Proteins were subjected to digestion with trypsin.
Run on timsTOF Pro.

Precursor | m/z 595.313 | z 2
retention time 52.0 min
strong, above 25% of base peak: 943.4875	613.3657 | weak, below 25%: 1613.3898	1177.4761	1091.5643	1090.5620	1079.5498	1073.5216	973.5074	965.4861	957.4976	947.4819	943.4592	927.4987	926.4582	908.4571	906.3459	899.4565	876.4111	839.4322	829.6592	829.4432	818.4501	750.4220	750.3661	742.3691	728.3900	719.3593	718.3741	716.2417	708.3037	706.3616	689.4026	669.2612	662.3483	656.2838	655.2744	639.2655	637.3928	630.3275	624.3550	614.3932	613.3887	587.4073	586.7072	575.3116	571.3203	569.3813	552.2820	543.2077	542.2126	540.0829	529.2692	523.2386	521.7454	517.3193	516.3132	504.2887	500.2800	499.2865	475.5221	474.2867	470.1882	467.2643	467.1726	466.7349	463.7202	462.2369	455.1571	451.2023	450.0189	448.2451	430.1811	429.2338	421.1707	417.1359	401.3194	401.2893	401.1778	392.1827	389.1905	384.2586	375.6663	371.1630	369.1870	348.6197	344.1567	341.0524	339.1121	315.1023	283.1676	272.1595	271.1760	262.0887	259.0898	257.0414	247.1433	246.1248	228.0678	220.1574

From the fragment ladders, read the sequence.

The uncharged mass of the precursor at m/z 595.313 (2+) is 1188.611 Da.

y series, C-terminal residue first, counted from water plus a proton (19.018):
y ion 401.2893: +382.2715 = an unassigned stretch
y ion 516.3132: +115.0239 = D
y ion 613.3657: +97.0525 = P
y ion 728.3900: +115.0243 = D
y ion 829.4432: +101.0532 = T
y ion 943.4875: +114.0443 = N
y ion 1090.5620: +147.0745 = F
Delta mass, final y ion to intact peptide (MH+): 99.06 = V

b series read N-terminus first; origin at a proton (1.007):
b2 247.1433: +246.1360 = possibly F + V (order not shown)
b4 462.2369: +215.0936 = possibly N + T, or Q + S (order not shown)

Result: VFNTDPD(382.2715 Da), incomplete where a mass is shown.

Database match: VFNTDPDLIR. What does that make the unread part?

382.2715 = LIR (calculated 382.269)
Peptide mass: 1188.614 Da (calculated).

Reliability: very high
Peak identities: 247.14 = b(2), 271.18 = y(2)-NH3, 344.16 = b(3)-NH3, 384.26 = y(3)-NH3, 401.29 = y(3), 462.24 = b(4), 499.29 = y(4)-NH3, 516.31 = y(4), 613.37 = y(5), 728.39 = y(6), 829.44 = y(7), 926.46 = y(8)-NH3, 943.49 = y(8), 1073.52 = y(9)-NH3, 1090.56 = y(9)